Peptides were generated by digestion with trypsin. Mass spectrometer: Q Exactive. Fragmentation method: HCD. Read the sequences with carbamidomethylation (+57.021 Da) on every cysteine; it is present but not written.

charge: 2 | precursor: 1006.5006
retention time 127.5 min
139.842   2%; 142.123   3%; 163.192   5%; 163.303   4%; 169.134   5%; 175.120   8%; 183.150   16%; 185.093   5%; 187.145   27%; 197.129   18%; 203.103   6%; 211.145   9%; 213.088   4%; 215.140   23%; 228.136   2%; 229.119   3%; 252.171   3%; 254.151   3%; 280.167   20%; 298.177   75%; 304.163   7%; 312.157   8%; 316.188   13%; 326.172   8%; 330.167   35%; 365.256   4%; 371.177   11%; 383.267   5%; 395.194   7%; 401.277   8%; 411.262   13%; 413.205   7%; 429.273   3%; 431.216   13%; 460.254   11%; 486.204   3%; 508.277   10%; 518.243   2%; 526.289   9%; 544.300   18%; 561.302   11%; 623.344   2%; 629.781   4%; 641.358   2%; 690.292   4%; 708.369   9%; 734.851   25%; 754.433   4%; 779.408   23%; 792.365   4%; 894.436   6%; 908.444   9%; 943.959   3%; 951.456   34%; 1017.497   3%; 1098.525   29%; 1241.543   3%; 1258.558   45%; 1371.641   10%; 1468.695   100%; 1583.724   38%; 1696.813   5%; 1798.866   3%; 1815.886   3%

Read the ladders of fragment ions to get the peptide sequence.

Precursor m/z 1006.5006 at 2+ works out to 2010.987 Da neutral mass.

y fragments, read from the C-terminus, starting with one water and one proton (19.018):
y1 175.120: +156.102 = R
y2 304.163: +129.043 = E
y ion 460.254: +156.091 = maybe R, or G + V; order not shown
y ion 561.302: +101.048 = T
y ion 708.369: +147.067 = F
y ion 779.408: +71.039 = A
y ion 894.436: +115.028 = D
y ion 951.456: +57.020 = G
y ion 1098.525: +147.069 = F
y ion 1258.558: +160.033 = C(+57.02)
y ion 1371.641: +113.083 = L/I
y ion 1468.695: +97.054 = P
y ion 1583.724: +115.029 = D
y ion 1696.813: +113.089 = L/I
The whole peptide (MH+) lies 315.18 above the last y ion, matching residues not identified by this step

b ladder, read from the N-terminal end, beginning with a proton (1.007):
b2 215.140: +214.133 = maybe L/I + T; order not shown
b3 316.188: +101.048 = T
b4 429.273: +113.085 = L/I
b5 544.300: +115.027 = D
b6 641.358: +97.058 = P
b7 754.433: +113.075 = L/I

Together the steps give <gap 214.133>TLDPLCFGDAFT<gap 156.091>ER, with each open stretch written as its mass. L stands for leucine or isoleucine, which have the same mass.

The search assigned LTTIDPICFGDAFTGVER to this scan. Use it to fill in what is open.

The gap of 214.133 is LT, calculated 214.132.
The gap of 156.091 is GV, calculated 156.090.
Whole peptide: calculated 2010.972 Da, measured 2010.987.

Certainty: 99%
Ions assigned: 175.120 y1 +R, 304.163 y2 +E, 460.254 y4 +GV, 561.302 y5 +T, 708.369 y6 +F, 779.408 y7 +A, 894.436 y8 +D, 951.456 y9 +G, 1098.525 y10 +F, 1258.558 y11 +C, 629.781 y11 2+, 1371.641 y12 +I, 1468.695 y13 +P, 734.851 y13 2+, 1583.724 y14 +D, 792.365 y14 2+, 1696.813 y15 +I, 215.140 b2 +LT, 316.188 b3 +T, 429.273 b4 +I, 544.300 b5 +D, 641.358 b6 +P, 754.433 b7 +I, 197.129 b2-H2O, 298.177 b3-H2O, 411.262 b4-H2O, 526.289 b5-H2O, 623.344 b6-H2O, 187.145 a2, 401.277 a4, 183.150 internal-PI-CO, 185.093 internal-DP-CO, 203.103 internal-TT, 211.145 internal-PI, 213.088 internal-DP, 229.119 internal-ID, 312.157 internal-TID-H2O, 326.172 internal-IDP, 330.167 internal-TID, 371.177 internal-PIC, 431.216 internal-TTID, 486.204 internal-DPIC, 518.243 internal-PICF, 690.292 internal-PICFGD